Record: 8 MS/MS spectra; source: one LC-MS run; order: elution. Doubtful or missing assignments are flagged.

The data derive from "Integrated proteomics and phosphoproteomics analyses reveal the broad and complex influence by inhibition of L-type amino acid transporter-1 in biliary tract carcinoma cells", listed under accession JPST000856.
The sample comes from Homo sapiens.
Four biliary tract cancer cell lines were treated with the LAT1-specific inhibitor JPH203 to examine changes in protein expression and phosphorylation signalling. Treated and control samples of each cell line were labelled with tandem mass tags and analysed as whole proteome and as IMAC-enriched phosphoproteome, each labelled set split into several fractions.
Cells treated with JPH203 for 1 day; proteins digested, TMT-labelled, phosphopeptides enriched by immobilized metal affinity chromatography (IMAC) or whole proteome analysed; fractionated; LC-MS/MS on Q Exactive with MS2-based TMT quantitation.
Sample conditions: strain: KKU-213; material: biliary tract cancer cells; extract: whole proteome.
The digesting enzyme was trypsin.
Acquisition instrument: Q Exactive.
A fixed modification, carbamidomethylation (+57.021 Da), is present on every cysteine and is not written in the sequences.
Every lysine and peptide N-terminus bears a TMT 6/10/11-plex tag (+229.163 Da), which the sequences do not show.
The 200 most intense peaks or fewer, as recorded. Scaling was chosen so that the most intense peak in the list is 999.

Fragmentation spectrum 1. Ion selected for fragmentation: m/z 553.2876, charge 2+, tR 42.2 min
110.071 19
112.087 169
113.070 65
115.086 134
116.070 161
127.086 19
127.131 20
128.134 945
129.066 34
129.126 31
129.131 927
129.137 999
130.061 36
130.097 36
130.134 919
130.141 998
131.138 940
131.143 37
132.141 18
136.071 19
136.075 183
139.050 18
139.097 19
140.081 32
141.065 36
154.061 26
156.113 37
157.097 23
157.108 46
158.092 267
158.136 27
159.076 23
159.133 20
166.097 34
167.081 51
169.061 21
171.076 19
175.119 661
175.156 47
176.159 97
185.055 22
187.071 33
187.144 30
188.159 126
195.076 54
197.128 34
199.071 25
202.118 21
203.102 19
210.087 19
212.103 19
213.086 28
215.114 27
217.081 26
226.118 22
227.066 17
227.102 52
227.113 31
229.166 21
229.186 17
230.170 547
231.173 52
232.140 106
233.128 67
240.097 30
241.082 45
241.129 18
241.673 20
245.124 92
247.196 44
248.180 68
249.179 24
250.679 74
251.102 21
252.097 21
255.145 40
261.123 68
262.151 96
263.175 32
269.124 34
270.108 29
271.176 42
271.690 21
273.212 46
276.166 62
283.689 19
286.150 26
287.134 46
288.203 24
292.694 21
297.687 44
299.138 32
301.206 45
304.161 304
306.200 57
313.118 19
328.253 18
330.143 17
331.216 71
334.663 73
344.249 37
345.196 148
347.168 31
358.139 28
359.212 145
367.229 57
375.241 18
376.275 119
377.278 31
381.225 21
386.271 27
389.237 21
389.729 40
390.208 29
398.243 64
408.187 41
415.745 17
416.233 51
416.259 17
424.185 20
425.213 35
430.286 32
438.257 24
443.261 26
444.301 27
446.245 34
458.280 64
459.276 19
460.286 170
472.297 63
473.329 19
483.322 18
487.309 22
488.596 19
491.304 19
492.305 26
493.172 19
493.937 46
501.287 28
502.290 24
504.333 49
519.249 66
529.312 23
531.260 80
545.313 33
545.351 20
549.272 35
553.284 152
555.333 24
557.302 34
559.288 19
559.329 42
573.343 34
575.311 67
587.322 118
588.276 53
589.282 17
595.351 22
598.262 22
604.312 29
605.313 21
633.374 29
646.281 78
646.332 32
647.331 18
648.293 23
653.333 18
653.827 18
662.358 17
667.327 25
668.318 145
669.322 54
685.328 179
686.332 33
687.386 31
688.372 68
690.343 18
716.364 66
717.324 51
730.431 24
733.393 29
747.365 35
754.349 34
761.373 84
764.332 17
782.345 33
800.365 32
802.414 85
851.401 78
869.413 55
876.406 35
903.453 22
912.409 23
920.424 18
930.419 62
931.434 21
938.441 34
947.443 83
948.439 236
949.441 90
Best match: DLEEQSR
Certainty: 80%
Annotated peaks: [(112.087, "imm. R-NH3"), (127.131, "reporter"), (128.134, "reporter"), (129.126, "reporter"), (129.131, "reporter"), (129.137, "reporter"), (130.134, "reporter"), (130.141, "reporter"), (131.138, "reporter"), (131.143, "reporter"), (132.141, "reporter iso1"), (157.108, "y1-H2O+"), (158.092, "y1-NH3+"), (175.119, "y1+"), (230.170, "whole tag"), (231.173, "whole tag iso1"), (245.124, "y2-NH3+"), (262.151, "y2+"), (345.196, "b1+"), (390.208, "y3+"), (430.286, "a2+"), (458.280, "b2+"), (519.249, "y4+"), (553.284, "prec++"), (559.329, "a3+"), (587.322, "b3+"), (648.293, "y5+"), (688.372, "a4+"), (716.364, "b4+"), (761.373, "y6+")]

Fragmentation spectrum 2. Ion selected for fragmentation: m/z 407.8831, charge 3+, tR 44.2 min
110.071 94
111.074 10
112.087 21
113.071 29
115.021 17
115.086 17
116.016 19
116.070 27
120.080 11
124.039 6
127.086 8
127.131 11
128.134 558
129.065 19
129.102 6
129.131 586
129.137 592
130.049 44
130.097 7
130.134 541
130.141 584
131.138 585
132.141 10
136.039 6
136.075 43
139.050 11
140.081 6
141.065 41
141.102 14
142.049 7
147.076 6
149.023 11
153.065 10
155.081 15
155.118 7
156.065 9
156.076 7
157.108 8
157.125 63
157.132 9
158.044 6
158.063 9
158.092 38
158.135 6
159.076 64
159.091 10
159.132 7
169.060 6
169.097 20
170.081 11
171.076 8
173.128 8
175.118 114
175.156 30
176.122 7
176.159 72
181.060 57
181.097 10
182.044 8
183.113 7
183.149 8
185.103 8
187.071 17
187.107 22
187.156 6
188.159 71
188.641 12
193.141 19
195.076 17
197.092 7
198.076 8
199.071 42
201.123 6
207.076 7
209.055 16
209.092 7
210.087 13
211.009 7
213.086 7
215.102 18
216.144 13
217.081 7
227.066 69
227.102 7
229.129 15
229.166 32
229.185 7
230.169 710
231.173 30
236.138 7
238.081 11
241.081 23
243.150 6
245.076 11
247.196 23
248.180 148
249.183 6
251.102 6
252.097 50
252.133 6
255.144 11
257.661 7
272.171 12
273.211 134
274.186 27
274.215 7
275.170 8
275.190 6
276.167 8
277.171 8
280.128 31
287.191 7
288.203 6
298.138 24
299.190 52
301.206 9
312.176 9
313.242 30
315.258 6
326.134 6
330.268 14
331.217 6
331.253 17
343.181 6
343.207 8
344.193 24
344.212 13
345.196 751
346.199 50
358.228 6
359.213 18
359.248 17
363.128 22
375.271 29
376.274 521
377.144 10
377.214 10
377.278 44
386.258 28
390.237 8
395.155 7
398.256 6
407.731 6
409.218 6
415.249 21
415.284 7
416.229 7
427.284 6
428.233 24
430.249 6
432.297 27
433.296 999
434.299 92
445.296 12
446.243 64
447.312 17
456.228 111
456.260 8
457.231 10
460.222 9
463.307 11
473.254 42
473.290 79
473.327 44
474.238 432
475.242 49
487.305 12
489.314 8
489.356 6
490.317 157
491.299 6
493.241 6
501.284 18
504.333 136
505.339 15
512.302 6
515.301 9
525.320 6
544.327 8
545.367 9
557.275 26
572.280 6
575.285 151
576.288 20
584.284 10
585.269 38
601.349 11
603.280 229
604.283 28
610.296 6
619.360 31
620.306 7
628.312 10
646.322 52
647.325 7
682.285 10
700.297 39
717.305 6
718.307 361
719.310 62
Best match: not identified

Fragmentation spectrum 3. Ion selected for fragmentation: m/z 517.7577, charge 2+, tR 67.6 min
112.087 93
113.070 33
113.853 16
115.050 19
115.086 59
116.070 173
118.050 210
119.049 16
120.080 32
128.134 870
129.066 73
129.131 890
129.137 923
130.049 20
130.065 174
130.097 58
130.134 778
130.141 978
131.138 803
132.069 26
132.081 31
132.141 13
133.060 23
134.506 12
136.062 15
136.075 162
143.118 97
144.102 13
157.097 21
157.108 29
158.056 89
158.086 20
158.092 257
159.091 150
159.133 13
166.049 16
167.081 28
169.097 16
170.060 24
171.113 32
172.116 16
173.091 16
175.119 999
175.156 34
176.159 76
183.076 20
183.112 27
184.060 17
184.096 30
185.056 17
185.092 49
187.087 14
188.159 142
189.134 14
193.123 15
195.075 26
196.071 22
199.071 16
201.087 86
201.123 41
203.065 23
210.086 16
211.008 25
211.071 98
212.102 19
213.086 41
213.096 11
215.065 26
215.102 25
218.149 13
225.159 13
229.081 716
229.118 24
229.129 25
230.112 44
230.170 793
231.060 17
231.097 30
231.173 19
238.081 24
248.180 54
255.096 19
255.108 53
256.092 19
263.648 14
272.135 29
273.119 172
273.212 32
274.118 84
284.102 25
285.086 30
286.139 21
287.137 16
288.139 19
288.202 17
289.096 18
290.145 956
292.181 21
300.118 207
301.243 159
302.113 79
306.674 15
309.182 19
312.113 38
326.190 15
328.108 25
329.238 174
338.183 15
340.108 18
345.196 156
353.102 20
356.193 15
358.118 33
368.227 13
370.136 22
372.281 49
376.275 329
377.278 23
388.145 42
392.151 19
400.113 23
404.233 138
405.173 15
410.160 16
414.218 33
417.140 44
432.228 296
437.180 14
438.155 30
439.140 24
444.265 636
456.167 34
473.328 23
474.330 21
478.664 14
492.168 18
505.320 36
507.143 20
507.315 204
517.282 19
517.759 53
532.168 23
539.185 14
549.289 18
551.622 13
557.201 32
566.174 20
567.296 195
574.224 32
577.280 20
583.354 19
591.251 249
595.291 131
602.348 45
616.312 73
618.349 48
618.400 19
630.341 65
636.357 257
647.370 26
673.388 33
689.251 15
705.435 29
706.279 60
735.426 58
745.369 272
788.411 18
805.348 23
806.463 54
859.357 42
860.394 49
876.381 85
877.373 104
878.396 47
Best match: unassigned

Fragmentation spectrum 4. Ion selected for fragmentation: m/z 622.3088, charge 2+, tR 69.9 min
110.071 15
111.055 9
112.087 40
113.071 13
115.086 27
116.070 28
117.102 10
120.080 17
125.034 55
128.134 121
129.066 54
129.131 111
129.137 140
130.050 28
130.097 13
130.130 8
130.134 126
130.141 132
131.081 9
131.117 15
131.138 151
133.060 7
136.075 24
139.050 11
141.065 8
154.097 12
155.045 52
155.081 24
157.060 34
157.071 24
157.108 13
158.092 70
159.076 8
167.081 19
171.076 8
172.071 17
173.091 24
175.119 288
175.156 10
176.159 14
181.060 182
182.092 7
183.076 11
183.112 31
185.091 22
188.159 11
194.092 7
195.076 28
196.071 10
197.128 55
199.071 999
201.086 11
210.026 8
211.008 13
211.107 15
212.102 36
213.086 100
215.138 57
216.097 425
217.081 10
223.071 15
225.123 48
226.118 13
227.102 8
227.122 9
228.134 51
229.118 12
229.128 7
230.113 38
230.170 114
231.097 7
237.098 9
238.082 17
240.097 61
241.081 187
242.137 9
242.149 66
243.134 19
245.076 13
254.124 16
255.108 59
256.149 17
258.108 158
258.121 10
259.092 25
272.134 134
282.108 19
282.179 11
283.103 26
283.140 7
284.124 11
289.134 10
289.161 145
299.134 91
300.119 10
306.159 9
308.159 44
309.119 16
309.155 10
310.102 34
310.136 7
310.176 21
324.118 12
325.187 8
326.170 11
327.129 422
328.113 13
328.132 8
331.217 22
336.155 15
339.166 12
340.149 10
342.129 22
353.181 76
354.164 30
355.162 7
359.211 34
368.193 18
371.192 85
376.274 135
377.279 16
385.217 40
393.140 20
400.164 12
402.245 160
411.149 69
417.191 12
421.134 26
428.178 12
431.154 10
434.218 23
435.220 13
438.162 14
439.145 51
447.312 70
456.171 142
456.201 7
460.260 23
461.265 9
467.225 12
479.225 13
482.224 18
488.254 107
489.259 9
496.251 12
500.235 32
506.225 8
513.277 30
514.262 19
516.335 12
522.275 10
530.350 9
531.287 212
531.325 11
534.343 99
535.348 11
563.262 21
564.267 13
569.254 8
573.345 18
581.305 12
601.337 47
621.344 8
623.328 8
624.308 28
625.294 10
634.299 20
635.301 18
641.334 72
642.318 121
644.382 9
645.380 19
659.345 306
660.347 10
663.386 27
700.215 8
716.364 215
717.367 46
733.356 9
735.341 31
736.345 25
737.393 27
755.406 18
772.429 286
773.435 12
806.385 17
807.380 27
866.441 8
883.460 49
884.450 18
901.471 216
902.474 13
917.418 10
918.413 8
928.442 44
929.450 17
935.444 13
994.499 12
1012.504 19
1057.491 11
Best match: no peptide assigned

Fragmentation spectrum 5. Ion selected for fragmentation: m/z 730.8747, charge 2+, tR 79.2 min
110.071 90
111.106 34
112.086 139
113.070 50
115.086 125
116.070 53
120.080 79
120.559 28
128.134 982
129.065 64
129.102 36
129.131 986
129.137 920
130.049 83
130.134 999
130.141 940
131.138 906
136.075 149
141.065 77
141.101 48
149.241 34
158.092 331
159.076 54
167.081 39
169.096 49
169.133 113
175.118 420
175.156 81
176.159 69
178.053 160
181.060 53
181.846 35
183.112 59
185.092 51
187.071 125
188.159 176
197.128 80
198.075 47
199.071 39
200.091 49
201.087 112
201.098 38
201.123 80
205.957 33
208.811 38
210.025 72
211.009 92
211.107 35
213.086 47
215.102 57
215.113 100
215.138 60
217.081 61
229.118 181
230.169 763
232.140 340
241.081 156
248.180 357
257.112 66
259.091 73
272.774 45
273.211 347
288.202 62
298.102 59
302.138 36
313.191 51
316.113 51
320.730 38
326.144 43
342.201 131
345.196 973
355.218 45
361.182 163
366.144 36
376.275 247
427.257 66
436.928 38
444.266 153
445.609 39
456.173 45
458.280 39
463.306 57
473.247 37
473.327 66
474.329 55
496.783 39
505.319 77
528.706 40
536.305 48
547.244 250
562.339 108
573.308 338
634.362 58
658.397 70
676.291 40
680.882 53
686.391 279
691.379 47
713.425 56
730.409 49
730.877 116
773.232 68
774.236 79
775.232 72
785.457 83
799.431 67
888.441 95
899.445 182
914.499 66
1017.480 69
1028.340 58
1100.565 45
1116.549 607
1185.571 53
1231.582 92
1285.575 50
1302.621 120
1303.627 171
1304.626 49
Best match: no confident match

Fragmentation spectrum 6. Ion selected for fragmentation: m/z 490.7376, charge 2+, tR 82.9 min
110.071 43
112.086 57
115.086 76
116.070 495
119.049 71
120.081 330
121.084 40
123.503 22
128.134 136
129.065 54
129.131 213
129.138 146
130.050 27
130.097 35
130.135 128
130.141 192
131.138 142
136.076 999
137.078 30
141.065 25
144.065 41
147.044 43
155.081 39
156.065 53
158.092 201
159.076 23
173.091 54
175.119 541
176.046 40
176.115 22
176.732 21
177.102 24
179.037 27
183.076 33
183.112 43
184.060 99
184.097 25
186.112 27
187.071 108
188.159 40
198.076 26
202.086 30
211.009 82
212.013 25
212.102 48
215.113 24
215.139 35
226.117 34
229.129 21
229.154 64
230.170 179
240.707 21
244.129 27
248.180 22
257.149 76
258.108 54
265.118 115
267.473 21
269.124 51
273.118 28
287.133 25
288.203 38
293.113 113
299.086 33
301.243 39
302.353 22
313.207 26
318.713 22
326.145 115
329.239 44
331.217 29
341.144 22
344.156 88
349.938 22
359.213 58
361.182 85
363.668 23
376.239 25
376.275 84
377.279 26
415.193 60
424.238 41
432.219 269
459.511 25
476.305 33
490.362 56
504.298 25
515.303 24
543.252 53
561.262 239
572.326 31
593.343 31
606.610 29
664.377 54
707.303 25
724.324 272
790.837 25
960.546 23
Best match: no peptide assigned

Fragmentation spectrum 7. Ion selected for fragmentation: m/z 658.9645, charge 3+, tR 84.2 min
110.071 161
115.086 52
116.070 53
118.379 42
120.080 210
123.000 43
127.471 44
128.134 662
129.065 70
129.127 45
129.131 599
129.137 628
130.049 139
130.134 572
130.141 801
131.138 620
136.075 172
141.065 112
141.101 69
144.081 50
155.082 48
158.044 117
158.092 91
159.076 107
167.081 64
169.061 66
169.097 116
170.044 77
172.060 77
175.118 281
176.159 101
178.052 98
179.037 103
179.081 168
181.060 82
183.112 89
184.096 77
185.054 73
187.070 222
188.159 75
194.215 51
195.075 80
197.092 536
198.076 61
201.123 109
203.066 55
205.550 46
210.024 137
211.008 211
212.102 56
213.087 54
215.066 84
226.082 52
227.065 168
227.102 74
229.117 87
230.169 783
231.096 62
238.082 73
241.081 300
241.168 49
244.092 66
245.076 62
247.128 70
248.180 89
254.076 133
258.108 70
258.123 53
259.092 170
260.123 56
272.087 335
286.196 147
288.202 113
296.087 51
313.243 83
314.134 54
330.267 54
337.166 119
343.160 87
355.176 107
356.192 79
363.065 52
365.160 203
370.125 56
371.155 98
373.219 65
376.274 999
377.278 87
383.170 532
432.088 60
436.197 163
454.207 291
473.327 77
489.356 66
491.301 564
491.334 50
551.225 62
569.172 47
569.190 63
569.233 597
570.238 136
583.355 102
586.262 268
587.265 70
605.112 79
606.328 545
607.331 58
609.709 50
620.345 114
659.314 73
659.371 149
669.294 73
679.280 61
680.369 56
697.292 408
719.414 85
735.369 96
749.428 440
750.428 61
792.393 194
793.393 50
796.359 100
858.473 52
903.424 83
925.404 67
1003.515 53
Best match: unknown

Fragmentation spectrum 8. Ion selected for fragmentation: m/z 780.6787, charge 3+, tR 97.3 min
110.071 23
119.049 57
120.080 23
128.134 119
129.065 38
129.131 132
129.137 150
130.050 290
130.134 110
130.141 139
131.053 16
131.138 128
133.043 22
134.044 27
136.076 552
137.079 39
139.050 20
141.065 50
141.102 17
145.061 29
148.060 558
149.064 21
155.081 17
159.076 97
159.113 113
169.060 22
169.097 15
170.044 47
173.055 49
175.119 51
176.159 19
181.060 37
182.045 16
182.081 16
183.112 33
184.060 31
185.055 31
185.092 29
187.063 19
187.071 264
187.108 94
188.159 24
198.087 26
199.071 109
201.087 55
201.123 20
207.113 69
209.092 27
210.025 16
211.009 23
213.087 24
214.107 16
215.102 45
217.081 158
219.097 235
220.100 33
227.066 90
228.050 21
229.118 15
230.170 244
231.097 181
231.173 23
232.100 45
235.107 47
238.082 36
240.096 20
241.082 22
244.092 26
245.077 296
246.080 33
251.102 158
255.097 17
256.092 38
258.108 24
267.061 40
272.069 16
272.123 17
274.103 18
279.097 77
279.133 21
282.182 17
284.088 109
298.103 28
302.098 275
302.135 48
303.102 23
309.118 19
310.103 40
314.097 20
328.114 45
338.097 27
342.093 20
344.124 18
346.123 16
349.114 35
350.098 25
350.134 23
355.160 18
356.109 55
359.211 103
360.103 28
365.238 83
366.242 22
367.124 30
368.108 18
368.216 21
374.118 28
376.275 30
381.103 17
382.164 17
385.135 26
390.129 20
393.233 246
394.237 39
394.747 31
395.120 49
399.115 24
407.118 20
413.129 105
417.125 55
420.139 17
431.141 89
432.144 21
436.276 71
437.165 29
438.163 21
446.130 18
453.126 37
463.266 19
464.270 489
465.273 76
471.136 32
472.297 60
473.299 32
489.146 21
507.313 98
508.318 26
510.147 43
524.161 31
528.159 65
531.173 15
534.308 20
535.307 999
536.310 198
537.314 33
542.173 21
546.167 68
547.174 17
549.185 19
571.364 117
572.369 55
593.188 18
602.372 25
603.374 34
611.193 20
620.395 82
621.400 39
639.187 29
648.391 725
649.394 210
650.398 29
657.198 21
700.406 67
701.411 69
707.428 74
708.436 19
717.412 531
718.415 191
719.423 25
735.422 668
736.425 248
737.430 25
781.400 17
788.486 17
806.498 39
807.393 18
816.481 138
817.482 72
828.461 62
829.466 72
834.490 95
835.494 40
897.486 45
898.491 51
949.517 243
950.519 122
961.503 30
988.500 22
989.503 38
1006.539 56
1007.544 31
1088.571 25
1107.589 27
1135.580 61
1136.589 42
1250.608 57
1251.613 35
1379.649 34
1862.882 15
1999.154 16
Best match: unassigned